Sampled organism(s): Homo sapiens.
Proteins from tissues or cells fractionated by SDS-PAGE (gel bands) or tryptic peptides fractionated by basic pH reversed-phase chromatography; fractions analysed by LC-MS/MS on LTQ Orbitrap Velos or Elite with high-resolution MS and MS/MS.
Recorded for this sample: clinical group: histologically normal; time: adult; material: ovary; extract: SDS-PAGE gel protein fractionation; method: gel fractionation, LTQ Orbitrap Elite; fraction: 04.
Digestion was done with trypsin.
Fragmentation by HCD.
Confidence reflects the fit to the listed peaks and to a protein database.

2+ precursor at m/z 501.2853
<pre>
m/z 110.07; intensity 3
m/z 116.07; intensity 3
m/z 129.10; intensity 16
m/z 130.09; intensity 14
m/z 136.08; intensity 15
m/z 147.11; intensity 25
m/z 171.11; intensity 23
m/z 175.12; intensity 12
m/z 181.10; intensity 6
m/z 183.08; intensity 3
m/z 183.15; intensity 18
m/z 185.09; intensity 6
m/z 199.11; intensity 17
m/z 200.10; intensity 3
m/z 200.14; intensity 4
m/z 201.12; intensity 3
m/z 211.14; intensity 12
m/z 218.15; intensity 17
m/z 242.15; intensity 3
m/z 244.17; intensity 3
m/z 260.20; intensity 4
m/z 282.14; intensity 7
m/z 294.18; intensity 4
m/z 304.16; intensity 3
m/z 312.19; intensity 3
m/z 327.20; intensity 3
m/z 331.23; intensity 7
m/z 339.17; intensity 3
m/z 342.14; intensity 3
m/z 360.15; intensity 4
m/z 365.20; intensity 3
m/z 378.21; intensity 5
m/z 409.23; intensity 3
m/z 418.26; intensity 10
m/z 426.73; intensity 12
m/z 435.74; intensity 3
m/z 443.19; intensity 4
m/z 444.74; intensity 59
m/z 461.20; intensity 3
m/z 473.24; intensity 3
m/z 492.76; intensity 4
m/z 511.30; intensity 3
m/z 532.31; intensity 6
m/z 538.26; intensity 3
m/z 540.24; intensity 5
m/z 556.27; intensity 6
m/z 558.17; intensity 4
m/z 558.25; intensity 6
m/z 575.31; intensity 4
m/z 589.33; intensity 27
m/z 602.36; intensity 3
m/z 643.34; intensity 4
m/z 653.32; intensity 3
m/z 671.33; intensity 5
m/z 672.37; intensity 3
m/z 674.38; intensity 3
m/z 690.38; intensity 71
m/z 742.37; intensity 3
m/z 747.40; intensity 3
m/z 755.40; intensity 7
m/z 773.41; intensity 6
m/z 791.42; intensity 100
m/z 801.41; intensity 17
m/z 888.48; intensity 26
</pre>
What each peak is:
* 791.42 = y8
* 690.38 = y7
* 444.74 = y9²⁺
* 589.33 = y6
* 888.48 = y9
* 147.11 = y1
* 171.11 = internal PT-CO
* 183.15 = a2
* 199.11 = internal PT
* 218.15 = y2
* 129.10 = y1-H2O
* 130.09 = y1-NH3
* 211.14 = b2
* 418.26 = y4
* 331.23 = y3
* 181.10 = internal PT-H2O
* 558.25 = internal PTTGNS
* 773.41 = y8-H2O
* 532.31 = y5
* 671.33 = b7
* 360.15 = internal TGNS
* 643.34 = a7
* 294.18 = b3-H2O
* 200.14 = y2-H2O
* 201.12 = y2-NH3
* 653.32 = b7-H2O
* 672.37 = y7-H2O
* 312.19 = b3
* 435.74 = y9-H2O²⁺
Best candidate: LPTTGNSLAK
Assignment confidence: 0.99
Mods: none
Molecular formula: C43H76N12O15
Matched intensity: 75%